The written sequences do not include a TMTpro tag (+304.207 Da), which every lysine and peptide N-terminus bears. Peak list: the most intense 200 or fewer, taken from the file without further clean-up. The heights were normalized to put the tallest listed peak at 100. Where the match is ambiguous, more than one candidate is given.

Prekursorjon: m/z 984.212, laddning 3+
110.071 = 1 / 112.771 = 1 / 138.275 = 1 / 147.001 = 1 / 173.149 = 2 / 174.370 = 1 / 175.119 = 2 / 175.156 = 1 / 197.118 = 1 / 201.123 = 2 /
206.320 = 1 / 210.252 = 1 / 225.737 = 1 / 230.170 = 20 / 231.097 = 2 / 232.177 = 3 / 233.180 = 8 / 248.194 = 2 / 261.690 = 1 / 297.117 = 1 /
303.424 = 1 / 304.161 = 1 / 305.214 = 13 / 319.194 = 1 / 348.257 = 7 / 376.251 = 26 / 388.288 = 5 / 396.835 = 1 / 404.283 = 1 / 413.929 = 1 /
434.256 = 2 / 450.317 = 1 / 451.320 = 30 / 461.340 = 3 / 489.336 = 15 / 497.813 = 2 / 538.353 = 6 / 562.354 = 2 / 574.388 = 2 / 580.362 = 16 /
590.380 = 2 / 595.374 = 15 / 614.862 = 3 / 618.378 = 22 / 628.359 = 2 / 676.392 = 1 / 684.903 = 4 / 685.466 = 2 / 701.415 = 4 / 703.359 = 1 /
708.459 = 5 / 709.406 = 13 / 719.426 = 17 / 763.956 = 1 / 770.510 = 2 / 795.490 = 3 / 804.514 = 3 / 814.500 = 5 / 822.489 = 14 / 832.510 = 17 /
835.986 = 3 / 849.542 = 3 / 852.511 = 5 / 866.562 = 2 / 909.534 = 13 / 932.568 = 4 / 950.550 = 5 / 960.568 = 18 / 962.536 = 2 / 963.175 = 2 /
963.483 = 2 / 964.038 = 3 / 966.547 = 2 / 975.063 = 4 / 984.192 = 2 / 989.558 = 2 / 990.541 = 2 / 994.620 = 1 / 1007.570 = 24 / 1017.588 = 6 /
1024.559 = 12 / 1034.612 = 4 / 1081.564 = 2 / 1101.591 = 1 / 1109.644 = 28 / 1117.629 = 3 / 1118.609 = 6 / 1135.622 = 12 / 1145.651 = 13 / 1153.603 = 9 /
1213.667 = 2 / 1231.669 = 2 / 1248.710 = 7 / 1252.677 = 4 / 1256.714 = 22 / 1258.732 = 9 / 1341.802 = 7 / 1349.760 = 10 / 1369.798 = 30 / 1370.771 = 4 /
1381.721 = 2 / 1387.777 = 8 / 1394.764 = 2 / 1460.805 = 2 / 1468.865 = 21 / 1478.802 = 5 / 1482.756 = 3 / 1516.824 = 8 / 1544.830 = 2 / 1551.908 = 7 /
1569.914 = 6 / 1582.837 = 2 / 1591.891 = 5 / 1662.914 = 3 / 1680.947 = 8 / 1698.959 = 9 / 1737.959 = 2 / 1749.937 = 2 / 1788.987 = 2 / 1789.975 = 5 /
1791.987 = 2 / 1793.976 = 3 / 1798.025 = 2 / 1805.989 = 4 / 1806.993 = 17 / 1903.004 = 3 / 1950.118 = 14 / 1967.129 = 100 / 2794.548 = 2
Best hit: EKGADFLVTEVEN[+0.9840]GGSLGSK
Conf.: 0.99
Mods: deamidation on N13
Formula: C111[13C]21H215N25[15N]6O43
Calculated monoisotopic mass: 2949.6117 Da
Explained intensity: 31%
Backbone bonds with an ion: 18 of 19
Precursor neutral mass: 2949.614 Da
Peak labels: cleaved tag = 305.21, b1 = 434.26, y1 = 451.32, b4^2 = 497.81, y2 = 538.35, y3 = 595.37, b7-18^2 = 676.39, y4 = 708.46, y5 = 795.49, y6 = 852.51, b2 = 866.56, y7 = 909.53, b12^2 = 964.04, b4 = 994.62, y8 = 1024.56, b5 = 1109.64, y9 = 1153.60, y10 = 1252.68, b6 = 1256.71, a7 = 1341.80, b7 = 1369.80, y11 = 1381.72, b8 = 1468.87, y12 = 1482.76, b9-18 = 1551.91, b9 = 1569.91, b10-18 = 1680.95, b10 = 1698.96, b11 = 1798.03

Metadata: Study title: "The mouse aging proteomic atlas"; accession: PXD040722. The specimen is from Mus musculus. The sample: strain: C57BL/6J; genotype: wild type; mixed in run: ages 6, 15, 24 and 30 months. Cleavage enzyme: trypsin. The instrument was Orbitrap Fusion Lumos.